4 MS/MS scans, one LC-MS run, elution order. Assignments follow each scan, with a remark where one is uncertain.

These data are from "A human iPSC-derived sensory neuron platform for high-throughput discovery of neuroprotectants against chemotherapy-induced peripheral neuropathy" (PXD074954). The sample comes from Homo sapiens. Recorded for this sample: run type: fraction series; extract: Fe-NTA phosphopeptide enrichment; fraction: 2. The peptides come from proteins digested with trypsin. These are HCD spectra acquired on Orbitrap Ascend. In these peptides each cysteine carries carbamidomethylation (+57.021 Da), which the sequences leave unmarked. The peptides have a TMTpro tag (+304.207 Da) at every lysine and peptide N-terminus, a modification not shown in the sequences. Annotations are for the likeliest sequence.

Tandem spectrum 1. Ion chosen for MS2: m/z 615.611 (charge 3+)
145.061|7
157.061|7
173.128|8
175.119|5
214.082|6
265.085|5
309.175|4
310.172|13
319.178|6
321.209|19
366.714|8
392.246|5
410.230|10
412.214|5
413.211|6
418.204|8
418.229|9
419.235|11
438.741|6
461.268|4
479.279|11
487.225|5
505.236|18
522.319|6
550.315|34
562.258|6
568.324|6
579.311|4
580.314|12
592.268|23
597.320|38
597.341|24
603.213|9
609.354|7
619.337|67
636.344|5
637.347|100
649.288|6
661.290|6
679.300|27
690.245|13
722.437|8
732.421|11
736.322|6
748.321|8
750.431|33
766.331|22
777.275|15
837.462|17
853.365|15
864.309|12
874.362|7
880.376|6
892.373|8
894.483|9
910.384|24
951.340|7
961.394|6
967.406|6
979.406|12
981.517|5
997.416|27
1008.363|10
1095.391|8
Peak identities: 175.12 y1, 603.21 y5, 690.25 y6, 777.28 y7, 864.31 y8, 951.34 y9, 1008.36 y10, 1095.39 y11, 392.25 b1, 479.28 b2, 550.32 b3, 637.35 b4, 750.43 b5, 837.46 b6, 894.48 b7, 981.52 b8, 418.20 y4-H3PO4, 505.24 y5-H3PO4, 592.27 y6-H3PO4, 679.30 y7-H3PO4, 766.33 y8-H3PO4, 853.37 y9-H3PO4, 910.38 y10-H3PO4, 997.42 y11-H3PO4, 461.27 b2-H2O, 619.34 b4-H2O, 732.42 b5-H2O, 522.32 a3, 609.35 a4, 722.44 a5, 145.06 int SG
ID: SSASLSGSSSSSSSS(ph)R 0.40; else SSASLSGSSSSSSS(ph)SR 0.35; else SSASLSGSSSSSS(ph)SSR 0.15
Protein's organism: Homo sapiens
Observed mass: 1843.811 Da

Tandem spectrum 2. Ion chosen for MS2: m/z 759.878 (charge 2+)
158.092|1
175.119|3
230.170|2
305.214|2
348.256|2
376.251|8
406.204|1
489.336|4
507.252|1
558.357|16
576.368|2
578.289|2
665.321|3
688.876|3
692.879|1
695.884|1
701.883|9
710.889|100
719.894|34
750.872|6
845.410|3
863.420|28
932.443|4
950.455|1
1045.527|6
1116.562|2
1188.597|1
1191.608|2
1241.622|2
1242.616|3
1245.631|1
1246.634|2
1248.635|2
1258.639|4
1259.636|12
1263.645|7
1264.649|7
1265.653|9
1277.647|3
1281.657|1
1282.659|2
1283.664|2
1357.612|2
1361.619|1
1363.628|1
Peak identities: 175.12 y1, 406.20 y4, 507.25 y5, 578.29 y6, 665.32 y7, 863.42 y9, 376.25 b1, 489.34 b2, 158.09 y1-NH3, 845.41 y9-H2O, 932.44 y10-H3PO4, 1045.53 y11-H3PO4, 558.36 b3-H3PO4, 348.26 a1, 710.89 p-H3PO4(2+), 750.87 p-H2O(2+), 305.21 intact tag
ID: AIS(ph)PTSATSSGR 0.98
Molecular formula: C53[13C]7H105N16[15N]2O25P
Theoretical neutral mass: 1517.7411 Da
Explained intensity: 62%
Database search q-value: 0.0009
Protein's organism: Homo sapiens
Observed mass: 1517.741 Da

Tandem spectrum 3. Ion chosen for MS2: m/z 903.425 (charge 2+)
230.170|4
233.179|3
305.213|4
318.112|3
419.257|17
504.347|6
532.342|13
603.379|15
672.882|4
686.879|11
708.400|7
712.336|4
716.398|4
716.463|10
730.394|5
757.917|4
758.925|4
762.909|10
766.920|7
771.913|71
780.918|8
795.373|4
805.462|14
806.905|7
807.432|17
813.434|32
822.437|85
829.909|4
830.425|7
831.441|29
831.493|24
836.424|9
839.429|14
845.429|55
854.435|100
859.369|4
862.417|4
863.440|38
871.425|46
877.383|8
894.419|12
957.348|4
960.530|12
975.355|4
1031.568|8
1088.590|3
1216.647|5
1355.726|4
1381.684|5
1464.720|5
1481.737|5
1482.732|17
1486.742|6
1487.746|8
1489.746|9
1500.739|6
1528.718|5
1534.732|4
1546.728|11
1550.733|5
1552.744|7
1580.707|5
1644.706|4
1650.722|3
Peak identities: 975.36 y8, 419.26 b1, 532.34 b2, 603.38 b3, 716.46 b4, 831.49 b5, 960.53 b6, 1031.57 b7, 1088.59 b8, 1216.65 b9, 686.88 b10(2+), 730.39 b11(2+), 877.38 y8-H3PO4, 957.35 y8-H2O, 1355.73 b10-NH3, 771.91 b12-H3PO4(2+), 504.35 a2, 854.44 p-H3PO4(2+), 871.43 p-CH4SO(2+), 894.42 p-H2O(2+), 305.21 intact tag
ID: NLALDEAGQRST(ph)M(ox) 0.85; else NLALDEAGQRS(ph)TM(ox) 0.15
Molecular formula: C64[13C]7H122N19[15N]2O29PS
Theoretical neutral mass: 1804.8351 Da
Explained intensity: 44%
Protein's organism: Homo sapiens
Observed mass: 1804.835 Da

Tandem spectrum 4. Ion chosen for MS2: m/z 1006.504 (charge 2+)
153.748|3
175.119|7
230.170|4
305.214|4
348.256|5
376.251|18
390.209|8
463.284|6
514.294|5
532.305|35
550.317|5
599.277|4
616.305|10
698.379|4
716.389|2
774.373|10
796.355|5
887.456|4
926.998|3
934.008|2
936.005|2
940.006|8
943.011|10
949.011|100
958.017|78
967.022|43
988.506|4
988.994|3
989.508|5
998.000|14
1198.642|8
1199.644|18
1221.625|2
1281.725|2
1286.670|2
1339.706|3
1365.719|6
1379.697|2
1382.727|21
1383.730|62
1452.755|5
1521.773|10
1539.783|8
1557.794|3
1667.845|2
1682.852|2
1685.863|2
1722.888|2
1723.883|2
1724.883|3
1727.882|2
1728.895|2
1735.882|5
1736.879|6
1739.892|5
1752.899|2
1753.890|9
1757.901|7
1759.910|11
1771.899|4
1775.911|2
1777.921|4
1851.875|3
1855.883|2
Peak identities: 175.12 y1, 390.21 y3, 616.31 y5, 774.37 y7, 887.46 y8, 988.51 y9, 1198.64 y11, 1382.73 y13, 376.25 b1, 463.28 b2, 599.28 y5-NH3, 532.31 b3-H3PO4, 716.39 b5-H3PO4, 796.36 b5-H2O, 348.26 a1, 305.21 intact tag, 989.51 y9+i
ID: ASS(ph)PSPLTIGTPESQR 0.98
Molecular formula: C76[13C]7H140N21[15N]2O32P
Theoretical neutral mass: 2010.9948 Da
Explained intensity: 24%
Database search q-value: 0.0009
Protein's organism: Homo sapiens
Observed mass: 2010.993 Da